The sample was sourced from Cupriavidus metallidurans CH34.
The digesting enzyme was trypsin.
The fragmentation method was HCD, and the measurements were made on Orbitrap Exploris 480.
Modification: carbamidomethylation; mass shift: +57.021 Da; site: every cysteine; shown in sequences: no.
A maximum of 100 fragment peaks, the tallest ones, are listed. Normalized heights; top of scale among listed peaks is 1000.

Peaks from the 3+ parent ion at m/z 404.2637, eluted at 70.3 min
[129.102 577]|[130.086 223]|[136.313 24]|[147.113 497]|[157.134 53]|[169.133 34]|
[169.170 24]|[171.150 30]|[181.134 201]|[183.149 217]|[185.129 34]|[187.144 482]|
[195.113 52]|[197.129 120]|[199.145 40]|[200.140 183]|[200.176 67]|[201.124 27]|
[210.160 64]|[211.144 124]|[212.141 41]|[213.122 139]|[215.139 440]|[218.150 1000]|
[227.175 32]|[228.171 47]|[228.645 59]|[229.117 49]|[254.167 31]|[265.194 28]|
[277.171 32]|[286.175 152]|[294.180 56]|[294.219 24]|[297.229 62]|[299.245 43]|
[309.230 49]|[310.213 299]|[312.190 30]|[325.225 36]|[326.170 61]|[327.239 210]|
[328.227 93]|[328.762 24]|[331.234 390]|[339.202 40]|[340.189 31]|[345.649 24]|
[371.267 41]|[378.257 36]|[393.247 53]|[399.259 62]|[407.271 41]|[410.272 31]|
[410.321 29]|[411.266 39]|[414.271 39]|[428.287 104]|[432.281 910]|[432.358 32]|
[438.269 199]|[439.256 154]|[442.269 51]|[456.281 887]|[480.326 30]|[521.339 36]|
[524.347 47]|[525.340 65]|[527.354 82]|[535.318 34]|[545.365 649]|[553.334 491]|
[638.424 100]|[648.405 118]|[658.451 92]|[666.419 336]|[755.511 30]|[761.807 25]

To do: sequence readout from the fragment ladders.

With a charge of 3+, the precursor at m/z 404.2637 amounts to 1209.769 Da as a neutral molecule.

Stepping through the y ions from the C-terminus, beginning from water plus a proton (19.018):
y1 147.113: +128.095 = K
y2 218.150: +71.037 = A
y3 331.234: +113.084 = L/I
y4 432.281: +101.047 = T
y5 545.365: +113.084 = L/I
y6 658.451: +113.086 = L/I
Step from the final y ion to the whole peptide (MH+): 552.33 = an unassigned stretch

b ions read from the N-terminal end; the starting point is a proton (1.007):
b2 228.171: +227.164 = a gap (could be K + V, in either order)
b3 327.239: +99.068 = V
b4 456.281: +129.042 = E
b5 553.334: +97.053 = P
b6 666.419: +113.085 = L/I

Reading, N- to C-terminus: {227.164}VEPLLTLAK (unresolved stretches are given as masses). L is written for L/I.

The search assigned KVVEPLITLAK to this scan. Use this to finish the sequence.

227.164 Da is KV, whose residues add up to 227.163.
Peptide mass: 1209.770 Da (calculated).

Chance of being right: 99%
Peak assignments:
- y2+, 218.150
- y4+, 432.281
- b4+, 456.281
- y5+, 545.365
- y1-H2O+, 129.102
- y1+, 147.113
- b5+, 553.334
- int(IT-CO), 187.144
- int(IT), 215.139
- y3+, 331.234
- b6+, 666.419
- b3-NH3+, 310.213
- y1-NH3+, 130.086
- b3+, 327.239
- b4-H2O+, 438.269
- y2-H2O+, 200.140
- b4-NH3+, 439.256
- int(TLA), 286.175
- b2-NH3+, 211.144
- int(IT-H2O), 197.129
- b6-H2O+, 648.405
- a4+, 428.287
- a6+, 638.424
- y6+, 658.451
- y5-H2O+, 527.354
- a2+, 200.176
- a5+, 525.340
- b2-H2O+, 210.160
- int(ITLA), 399.259
- int(VEP), 326.170
- b4++, 228.645
- int(LA-CO), 157.134
- b3-H2O+, 309.230
- int(VE), 229.117
- b2+, 228.171
- a3+, 299.245
- int(VV), 199.145
- y4-H2O+, 414.271
- y7++, 378.257
- b5-H2O+, 535.318
- int(LA), 185.129
- b5++, 277.171
- int(LI), 227.175
- int(EPL), 340.189
- int(VV-CO), 171.150
- y2-NH3+, 201.124